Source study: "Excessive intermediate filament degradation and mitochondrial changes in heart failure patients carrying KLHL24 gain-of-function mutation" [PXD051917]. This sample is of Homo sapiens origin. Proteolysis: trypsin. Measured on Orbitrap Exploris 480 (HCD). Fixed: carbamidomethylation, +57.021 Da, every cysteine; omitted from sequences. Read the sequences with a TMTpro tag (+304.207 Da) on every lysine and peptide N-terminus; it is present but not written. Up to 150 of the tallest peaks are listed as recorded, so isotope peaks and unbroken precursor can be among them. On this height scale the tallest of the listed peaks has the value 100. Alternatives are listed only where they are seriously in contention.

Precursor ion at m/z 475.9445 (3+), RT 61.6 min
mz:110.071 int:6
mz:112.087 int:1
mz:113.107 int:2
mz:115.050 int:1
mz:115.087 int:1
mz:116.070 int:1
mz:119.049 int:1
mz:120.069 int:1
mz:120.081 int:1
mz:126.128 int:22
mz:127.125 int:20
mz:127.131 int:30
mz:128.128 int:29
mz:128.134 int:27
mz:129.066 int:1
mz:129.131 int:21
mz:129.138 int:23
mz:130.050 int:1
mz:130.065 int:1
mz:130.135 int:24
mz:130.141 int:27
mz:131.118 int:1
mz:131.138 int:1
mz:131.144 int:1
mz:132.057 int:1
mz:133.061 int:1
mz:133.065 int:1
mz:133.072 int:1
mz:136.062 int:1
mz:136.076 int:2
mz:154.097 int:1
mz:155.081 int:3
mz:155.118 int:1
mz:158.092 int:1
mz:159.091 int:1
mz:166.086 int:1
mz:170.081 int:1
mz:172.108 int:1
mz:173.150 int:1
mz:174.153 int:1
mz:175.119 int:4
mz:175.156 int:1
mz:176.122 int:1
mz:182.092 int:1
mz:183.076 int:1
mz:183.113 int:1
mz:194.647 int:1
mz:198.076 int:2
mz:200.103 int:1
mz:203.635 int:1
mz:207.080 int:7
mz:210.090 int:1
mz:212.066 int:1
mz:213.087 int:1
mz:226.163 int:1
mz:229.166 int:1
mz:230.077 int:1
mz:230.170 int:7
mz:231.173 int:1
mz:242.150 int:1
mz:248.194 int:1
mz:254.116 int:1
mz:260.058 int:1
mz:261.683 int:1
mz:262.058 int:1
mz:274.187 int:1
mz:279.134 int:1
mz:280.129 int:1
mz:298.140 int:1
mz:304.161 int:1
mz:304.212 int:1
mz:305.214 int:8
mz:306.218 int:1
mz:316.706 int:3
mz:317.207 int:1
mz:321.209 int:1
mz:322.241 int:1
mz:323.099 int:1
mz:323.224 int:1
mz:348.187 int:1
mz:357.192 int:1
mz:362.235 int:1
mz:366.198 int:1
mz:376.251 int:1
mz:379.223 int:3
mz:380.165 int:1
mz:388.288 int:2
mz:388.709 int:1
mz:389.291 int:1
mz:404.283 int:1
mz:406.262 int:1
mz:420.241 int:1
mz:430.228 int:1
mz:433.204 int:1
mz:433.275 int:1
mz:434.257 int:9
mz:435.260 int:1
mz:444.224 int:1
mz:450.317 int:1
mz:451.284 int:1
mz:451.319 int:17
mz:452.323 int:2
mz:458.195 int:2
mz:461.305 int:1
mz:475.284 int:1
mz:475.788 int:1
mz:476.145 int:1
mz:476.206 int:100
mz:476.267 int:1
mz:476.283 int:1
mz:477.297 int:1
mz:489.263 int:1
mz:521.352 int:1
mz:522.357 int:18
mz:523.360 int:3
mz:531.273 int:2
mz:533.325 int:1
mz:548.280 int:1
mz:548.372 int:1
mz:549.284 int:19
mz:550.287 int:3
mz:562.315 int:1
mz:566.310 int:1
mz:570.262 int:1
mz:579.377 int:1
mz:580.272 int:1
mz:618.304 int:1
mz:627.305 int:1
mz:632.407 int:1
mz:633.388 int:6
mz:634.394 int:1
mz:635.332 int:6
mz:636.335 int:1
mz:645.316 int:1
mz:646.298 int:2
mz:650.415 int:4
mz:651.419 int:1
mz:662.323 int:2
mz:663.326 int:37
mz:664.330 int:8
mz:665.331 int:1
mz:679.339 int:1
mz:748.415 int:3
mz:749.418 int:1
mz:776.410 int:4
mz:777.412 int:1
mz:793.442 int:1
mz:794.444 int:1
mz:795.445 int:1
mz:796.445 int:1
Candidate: EDNIQAK - secure
Mods: only the fixed ones
Chemical formula: C49[13C]14H106N12[15N]4O20
Monoisotopic mass: 1424.8120 Da
Precursor error: -0.3 ppm
Matched intensity: 66%
Organism: Homo sapiens
Matched peaks:
reporter	126.128
reporter	127.125
reporter	127.131
reporter	128.128
reporter	128.134
reporter	129.131
reporter	129.138
reporter	130.135
reporter	130.141
reporter	131.138
reporter	131.144
QA-CO internal	172.108
QA internal	200.103
y1^2	226.163
DN internal	230.077
IQ internal	242.150
y2^2	261.683
cleaved tag	305.214
cleaved tag 13C	306.218
a1	406.262
b1	434.257
b1 13C	435.260
y1	451.319
y1 13C	452.323
y2	522.357
y2 13C	523.360
b2-H2O	531.273
b2	549.284
b2 13C	550.287
y3-H2O	632.407
y3-NH3	633.388
y3-NH3 13C	634.394
a3	635.332
a3 13C	636.335
b3-H2O	645.316
b3-NH3	646.298
y3	650.415
y3 13C	651.419
b3	663.326
b3 13C	664.330
b3 13C2	665.331
a4	748.415
a4 13C	749.418
b4	776.410
b4 13C	777.412